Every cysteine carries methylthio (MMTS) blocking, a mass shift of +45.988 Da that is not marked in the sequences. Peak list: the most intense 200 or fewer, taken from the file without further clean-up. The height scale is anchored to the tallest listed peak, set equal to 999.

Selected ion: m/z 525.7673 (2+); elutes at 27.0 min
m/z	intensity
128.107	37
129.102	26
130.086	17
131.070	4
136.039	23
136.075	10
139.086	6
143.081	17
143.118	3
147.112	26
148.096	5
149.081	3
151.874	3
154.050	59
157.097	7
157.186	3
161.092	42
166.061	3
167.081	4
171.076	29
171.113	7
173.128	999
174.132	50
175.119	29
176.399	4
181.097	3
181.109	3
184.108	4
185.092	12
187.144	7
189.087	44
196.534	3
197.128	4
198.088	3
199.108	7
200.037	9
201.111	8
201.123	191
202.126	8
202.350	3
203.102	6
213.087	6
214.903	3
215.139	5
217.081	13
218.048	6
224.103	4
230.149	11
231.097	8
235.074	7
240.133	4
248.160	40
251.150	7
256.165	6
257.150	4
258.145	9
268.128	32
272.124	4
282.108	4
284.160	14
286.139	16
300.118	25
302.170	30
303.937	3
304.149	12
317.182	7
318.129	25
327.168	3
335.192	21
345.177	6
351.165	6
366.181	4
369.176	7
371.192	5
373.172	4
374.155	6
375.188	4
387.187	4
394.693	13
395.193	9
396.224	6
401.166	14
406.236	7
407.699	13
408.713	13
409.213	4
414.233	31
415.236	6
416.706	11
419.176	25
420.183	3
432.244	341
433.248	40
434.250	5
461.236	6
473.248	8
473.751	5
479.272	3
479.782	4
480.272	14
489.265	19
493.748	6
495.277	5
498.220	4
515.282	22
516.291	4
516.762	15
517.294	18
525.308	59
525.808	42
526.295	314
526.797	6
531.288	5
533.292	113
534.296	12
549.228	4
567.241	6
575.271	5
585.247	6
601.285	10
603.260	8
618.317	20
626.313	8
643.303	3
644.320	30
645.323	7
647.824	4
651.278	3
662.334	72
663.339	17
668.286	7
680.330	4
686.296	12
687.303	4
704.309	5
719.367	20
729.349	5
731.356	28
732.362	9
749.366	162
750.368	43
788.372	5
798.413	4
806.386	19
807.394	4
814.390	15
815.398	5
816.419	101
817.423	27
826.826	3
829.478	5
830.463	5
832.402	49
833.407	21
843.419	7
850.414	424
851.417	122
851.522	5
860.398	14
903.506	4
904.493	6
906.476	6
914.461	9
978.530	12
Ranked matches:
1. SITSETPSTK - very high, 99%
Mods: none
Molecular formula: C43H75N11O19
Theoretical neutral mass: 1049.5241 Da
Explained intensity: 72%
Bonds covered: 8 of 9
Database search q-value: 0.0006
Specificity: one end was not made by the enzyme
Order taken from the database: S1-I2
Peak labels: y1 (147.112) | y2 (248.160) | y3 (335.192) | y4 (432.244) | y5 (533.292) | y6 (662.334) | y7 (749.366) | y7^2+ (375.188) | y8 (850.414) | b2 (201.123) | b3 (302.170) | y1-H2O (129.102) | y1-NH3 (130.086) | y2-H2O (230.149) | y3-H2O (317.182) | y4-H2O (414.233) | y5-H2O (515.282) | y5-H2O^2+ (258.145) | y6-H2O (644.320) | y7-H2O (731.356) | y7-H2O^2+ (366.181) | y8-H2O (832.402) | y8-H2O^2+ (416.706) | y9-H2O^2+ (473.248) | b3-H2O (284.160) | b4-H2O (371.192) | b6-H2O (601.285) | a2 (173.128) | prec-H2O^2+ (516.762) | PS-CO internal (157.097) | TS-CO internal (161.092) | PS-H2O internal (167.081) | TS-H2O internal (171.076) | TP-CO internal (171.113) | TP-H2O internal (181.097) | PS internal (185.092) | IT-CO internal (187.144) | TS internal (189.087) | IT-H2O internal (197.128) | TP internal (199.108) | ET-CO internal (203.102) | ET-H2O internal (213.087) | IT internal (215.139) | SE internal (217.081) | ET internal (231.097) | TPS-H2O internal (268.128) | TPS internal (286.139) | TSE-H2O internal (300.118) | TSE internal (318.129) | TPST internal (387.187) | TSET internal (419.176) | a2 isotope (174.132) | b2 isotope (202.126) | y4-H2O isotope (415.236) | TSET internal isotope (420.183) | y4 isotope (433.248) | y4 2nd isotope (434.250) | y9-H2O^2+ isotope (473.751) | y5 isotope (534.296) | y6-H2O isotope (645.323) | y6 isotope (663.339) | y7-H2O isotope (732.362) | y7 isotope (750.368) | y8-H2O isotope (833.407) | y8 isotope (851.417)

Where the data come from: Organism: Marchantia polymorpha. Digestion protease: trypsin. Instrument: Orbitrap Exploris 480; fragmentation: HCD.